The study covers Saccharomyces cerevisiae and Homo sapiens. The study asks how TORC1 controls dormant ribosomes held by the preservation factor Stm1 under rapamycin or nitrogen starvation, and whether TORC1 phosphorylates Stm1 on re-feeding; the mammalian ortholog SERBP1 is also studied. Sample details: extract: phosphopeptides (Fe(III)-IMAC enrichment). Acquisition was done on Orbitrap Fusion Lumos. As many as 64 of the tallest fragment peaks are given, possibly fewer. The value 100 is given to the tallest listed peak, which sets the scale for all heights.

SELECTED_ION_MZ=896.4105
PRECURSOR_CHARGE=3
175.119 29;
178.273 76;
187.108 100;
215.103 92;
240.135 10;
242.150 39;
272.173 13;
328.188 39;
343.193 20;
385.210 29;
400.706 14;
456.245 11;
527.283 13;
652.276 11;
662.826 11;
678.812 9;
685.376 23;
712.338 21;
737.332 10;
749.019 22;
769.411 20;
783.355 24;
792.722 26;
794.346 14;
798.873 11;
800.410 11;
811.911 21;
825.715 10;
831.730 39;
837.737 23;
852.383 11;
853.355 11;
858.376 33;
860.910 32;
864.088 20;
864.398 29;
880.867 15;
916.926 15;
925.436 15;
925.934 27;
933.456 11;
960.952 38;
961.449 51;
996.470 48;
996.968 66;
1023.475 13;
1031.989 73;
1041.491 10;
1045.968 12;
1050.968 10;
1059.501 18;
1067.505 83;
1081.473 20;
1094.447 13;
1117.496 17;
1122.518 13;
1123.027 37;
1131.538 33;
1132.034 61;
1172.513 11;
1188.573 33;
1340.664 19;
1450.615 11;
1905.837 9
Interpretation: DVLQAAAAEHQDQGQEVNGEVRS(+79.97)R
Conf.: almost certain
PTMs: phosphorylation on S23
Precursor error: +0.0 ppm
Observed mass: 2686.210 Da
Peaks accounted for:
| m/z | ion |
|---|---|
| 175.119 | y1 |
| 187.108 | a2 |
| 215.103 | b2 |
| 242.150 | internal LQ |
| 328.188 | b3 |
| 343.193 | y6-H3PO4++ |
| 456.245 | b4 |
| 527.283 | b5 |
| 685.376 | y6-H3PO4 |
| 783.355 | y6 |
| 860.910 | y15-H3PO4++ |
| 925.436 | y16-H3PO4++ |
| 925.934 | y16-H3PO4++ isotope |
| 960.952 | y17-H3PO4++ |
| 961.449 | y17-H3PO4++ isotope |
| 996.470 | y8 |
| 1031.989 | y19-H3PO4++ |
| 1045.968 | b20++ |
| 1067.505 | y20-H3PO4++ |
| 1131.538 | y21-H3PO4++ |
| 1132.034 | y21-H3PO4++ isotope |
| 1340.664 | y12-H3PO4 |